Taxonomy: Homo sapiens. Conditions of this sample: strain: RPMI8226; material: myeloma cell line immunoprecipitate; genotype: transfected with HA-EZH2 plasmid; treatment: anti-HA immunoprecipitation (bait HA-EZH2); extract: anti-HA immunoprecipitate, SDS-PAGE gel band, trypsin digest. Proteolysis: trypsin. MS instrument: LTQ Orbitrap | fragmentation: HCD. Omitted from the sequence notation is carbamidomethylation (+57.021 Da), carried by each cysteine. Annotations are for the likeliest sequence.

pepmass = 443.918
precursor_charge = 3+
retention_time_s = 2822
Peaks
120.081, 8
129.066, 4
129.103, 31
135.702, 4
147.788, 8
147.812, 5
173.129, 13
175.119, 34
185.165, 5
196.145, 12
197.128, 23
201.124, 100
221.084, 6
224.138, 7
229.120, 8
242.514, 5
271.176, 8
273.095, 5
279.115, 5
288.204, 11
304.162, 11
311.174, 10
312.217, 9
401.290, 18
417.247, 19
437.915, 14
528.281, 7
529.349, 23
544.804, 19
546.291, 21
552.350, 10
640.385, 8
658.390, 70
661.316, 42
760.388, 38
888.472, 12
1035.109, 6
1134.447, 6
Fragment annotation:
661.316 y5
760.388 y6
175.119 y1
546.291 y4
417.247 y3
544.804 y9^2
437.915 precursor-18^3
304.162 y2
552.350 b5-18
311.174 b3-18
224.138 b2-18
528.281 y4-18
Sequence: QLSLKVDELER (near certain)
Monoisotopic mass: 1328.7300 Da
Explained intensity: 36%
Bonds covered: 7 of 10
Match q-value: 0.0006
Source protein: Outer dense fiber protein 2 (ODF2, Q5BJF6)
Taxon: Homo sapiens